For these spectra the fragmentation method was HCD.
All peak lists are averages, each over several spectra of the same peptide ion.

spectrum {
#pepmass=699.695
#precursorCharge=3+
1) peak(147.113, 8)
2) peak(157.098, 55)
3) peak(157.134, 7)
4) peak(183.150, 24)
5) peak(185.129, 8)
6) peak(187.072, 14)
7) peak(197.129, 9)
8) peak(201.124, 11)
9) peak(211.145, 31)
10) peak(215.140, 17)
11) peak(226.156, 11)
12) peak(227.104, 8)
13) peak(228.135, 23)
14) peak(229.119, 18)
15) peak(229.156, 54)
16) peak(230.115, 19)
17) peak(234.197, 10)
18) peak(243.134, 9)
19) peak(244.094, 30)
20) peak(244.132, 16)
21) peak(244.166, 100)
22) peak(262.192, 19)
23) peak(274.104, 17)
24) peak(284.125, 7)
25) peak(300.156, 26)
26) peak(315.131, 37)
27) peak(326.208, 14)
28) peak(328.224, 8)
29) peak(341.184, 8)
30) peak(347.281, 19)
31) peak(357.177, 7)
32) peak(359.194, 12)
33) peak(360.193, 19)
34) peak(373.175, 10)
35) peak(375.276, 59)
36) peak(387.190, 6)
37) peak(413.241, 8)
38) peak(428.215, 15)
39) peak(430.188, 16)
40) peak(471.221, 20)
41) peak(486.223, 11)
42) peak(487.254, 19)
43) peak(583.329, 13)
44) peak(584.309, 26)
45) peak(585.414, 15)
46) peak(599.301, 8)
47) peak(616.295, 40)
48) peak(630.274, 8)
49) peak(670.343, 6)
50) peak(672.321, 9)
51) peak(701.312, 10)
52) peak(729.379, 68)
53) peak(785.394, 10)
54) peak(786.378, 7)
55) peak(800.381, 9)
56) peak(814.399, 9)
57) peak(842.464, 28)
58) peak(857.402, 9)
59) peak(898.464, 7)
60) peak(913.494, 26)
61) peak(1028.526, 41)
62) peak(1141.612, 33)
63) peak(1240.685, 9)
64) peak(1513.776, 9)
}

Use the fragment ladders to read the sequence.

At charge 3+, a precursor m/z of 699.695 gives a neutral mass of 2096.063 Da.

Take water plus a proton (19.018) as the start and read the y series from the C-terminus:
y1 147.113: +128.095 = K
y2 244.166: +97.053 = P
y3 359.194: +115.028 = D
y4 487.254: +128.060 = Q
y5 616.295: +129.041 = E
y6 729.379: +113.084 = L/I
y7 842.464: +113.085 = L/I
y8 913.494: +71.030 = A
y9 1028.526: +115.032 = D
y10 1141.612: +113.086 = L/I
y11 1240.685: +99.073 = V
y 1513.776: +273.091 = an unassigned stretch
Gap from the last y ion to MH+: 583.29 = an unassigned stretch

b series (read from the N-terminus; start 1.007, a proton):
b 157.098: +156.091 = a gap consistent with R, or G + V
b 228.135: +71.037 = A
b 471.221: +243.086 = a gap consistent with D + Q, or E + N, or G + W
b 584.309: +113.088 = L/I
b 857.402: +273.093 = a gap consistent with S + W

The steps fix <gap 156.091>A<gap 243.086>L<gap 273.093>VLDALLEQDPK, where a mass stands for residues that they leave open. L stands for leucine or isoleucine, which have the same mass.

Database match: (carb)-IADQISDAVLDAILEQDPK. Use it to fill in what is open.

(carb)-I accounts for the 156.091 gap (calc. 156.090).
DQ accounts for the 243.086 gap (calc. 243.086).
SDA accounts for the 273.093 gap (calc. 273.096).
Its calculated mass is 2096.064 Da, and the precursor gives 2096.063.

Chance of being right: 0.99
Annotated peaks: 147.113: y1, 157.098: b1, 157.134: AI-CO internal, 185.129: AI internal, 187.072: AD internal, 201.124: IS internal, 215.140: LE-CO internal, 226.156: y2-H2O, 228.135: b2, 229.119: LD internal, 243.134: LE internal, 244.094: DQ internal, 244.132: y4 2+, 244.166: y2, 274.104: SDA internal, 300.156: LDA internal, 315.131: ADQ internal, 341.184: y3-H2O, 357.177: DQI internal, 359.194: y3, 373.175: SDAV internal, 387.190: ISDA internal, 413.241: LDAI internal, 428.215: ADQI internal, 471.221: b4, 486.223: LEQD internal, 487.254: y4, 584.309: b5, 616.295: y5, 729.379: y6, 842.464: y7, 857.402: b8, 913.494: y8, 1028.526: y9, 1141.612: y10, 1240.685: y11, 1513.776: y14